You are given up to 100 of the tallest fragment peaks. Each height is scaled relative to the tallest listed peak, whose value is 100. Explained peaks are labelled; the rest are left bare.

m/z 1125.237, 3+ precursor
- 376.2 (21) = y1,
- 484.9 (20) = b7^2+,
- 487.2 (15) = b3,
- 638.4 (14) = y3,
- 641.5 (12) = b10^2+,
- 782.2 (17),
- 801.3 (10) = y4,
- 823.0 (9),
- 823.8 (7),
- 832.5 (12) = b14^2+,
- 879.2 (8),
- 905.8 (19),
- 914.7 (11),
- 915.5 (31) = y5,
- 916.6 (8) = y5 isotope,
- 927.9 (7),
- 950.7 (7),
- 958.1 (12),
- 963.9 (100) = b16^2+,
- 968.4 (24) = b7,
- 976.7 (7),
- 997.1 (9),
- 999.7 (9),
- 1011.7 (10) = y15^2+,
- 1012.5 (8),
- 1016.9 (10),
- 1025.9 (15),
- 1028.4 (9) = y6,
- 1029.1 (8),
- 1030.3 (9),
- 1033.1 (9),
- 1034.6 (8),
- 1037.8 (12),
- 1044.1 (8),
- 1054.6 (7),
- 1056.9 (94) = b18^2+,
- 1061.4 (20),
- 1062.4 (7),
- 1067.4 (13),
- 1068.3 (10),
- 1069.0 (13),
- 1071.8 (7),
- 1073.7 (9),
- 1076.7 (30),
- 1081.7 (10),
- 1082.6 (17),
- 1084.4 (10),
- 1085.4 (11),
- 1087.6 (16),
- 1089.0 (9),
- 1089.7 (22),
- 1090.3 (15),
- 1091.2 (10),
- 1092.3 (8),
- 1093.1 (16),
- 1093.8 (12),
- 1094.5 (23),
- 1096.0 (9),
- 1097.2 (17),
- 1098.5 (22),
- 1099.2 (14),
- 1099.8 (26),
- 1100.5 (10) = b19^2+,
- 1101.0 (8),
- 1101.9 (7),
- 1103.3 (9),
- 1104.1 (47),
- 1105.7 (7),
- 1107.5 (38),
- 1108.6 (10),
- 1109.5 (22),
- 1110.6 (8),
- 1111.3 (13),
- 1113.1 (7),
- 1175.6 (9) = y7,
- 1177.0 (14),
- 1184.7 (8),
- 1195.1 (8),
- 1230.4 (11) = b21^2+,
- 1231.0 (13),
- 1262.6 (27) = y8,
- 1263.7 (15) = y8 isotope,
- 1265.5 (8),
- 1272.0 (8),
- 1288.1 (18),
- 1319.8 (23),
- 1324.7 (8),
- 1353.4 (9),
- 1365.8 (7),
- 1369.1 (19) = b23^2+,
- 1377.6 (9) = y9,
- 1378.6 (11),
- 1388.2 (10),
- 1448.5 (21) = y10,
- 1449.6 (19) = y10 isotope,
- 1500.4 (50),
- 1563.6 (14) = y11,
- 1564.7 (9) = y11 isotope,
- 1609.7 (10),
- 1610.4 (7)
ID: (tmt)-GAELPRDPSEAPITFDADSFLNYFDK(tmt)
Match confidence: secure
Calculated monoisotopic mass: 3372.6920 Da; Matched intensity: 36%; Precursor neutral mass: 3372.689 Da; Residues whose order the peaks leave open: G1-E3, L4-D7, P8-E10, P12-T14, F24-D25

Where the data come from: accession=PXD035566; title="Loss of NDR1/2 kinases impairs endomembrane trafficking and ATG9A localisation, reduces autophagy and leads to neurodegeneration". The biological source of the sample is Mus musculus. Sample conditions: strain: C57BL/6J background; material: hippocampus; time: postnatal day 20; extract: total proteome (phospho-enrichment flow-through), high-pH reversed-phase fraction; tmt mix: 5 control and 5 Ndr1/2 double knockout hippocampi; fraction: high-pH fraction 4. The protease used was trypsin. Spectra were recorded on Orbitrap Eclipse using CID fragmentation. Fragment tolerance: 0.5 m/z.